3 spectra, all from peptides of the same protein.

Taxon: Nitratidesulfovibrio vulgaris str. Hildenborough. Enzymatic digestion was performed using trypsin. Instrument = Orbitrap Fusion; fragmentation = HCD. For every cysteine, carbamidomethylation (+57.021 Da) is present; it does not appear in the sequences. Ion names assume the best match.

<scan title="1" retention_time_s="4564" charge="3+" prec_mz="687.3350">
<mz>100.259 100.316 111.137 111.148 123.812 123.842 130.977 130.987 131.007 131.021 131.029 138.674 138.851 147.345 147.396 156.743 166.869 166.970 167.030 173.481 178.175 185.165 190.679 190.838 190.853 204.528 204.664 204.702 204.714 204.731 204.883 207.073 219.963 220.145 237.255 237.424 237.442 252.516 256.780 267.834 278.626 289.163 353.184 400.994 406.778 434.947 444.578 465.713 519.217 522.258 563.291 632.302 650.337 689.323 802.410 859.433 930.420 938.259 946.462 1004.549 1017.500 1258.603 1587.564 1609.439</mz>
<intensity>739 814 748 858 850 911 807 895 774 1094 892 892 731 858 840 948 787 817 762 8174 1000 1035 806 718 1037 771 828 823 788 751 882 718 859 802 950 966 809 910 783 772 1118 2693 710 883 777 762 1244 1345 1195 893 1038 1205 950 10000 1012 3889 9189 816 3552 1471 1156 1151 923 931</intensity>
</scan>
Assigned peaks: 289.163 y2 | 465.713 b8^2 | 519.217 y4 | 522.258 b9^2 | 632.302 y5 | 689.323 y6 | 802.410 y7 | 859.433 y8 | 930.420 b8 | 946.462 y9 | 1017.500 y10 | 1258.603 b12
Peptide candidates:
* LREASDEELASGLGIDDNR | 0.99

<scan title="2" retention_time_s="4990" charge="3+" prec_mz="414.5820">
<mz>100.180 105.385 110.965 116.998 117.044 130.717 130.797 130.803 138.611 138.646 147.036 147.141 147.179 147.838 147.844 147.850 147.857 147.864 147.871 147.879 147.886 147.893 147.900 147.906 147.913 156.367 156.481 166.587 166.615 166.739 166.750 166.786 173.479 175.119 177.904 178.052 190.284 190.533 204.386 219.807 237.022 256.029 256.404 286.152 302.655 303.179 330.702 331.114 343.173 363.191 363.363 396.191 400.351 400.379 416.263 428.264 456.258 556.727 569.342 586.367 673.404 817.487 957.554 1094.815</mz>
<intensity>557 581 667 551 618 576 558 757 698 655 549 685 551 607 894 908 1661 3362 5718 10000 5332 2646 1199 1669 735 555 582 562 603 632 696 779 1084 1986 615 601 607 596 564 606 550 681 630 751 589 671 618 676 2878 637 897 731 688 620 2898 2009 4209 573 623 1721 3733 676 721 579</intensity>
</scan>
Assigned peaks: 175.119 y1 | 286.152 y2-17 | 303.179 y2 | 343.173 b3 | 416.263 y3 | 428.264 a4 | 456.258 b4 | 569.342 b5 | 586.367 y5 | 673.404 y6
Peptide candidates:
* RGEIISGIIQR | 0.99

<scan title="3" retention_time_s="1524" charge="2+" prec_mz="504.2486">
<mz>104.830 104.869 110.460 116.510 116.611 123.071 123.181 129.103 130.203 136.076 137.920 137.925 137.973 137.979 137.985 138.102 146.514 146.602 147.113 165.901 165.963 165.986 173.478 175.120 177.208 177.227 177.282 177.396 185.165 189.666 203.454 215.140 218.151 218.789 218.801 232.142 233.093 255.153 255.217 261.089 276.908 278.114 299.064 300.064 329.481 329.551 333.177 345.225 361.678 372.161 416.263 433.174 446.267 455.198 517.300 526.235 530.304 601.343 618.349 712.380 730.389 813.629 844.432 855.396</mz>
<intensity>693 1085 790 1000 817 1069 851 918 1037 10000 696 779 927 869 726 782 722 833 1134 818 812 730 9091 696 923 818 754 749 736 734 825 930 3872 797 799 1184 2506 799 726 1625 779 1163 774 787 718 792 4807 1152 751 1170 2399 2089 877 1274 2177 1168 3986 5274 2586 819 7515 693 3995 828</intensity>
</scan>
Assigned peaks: 136.076 immonium Y | 175.120 y1 | 232.142 y2 | 261.089 b2-17 | 278.114 b2 | 345.225 y3 | 416.263 y4 | 530.304 y5 | 601.343 y6 | 712.380 y7-18 | 730.389 y7 | 844.432 y8
Peptide candidates:
* YNEANAIGR | 0.99

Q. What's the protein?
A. Transcription termination/antitermination protein NusA (nusA, Q72EQ9).

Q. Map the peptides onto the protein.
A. RGEIISGIIQR (138-148), YNEANAIGR (347-355), LREASDEELASGLGIDDNR (382-400).

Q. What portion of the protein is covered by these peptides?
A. 39 of 428 residues covered (9%).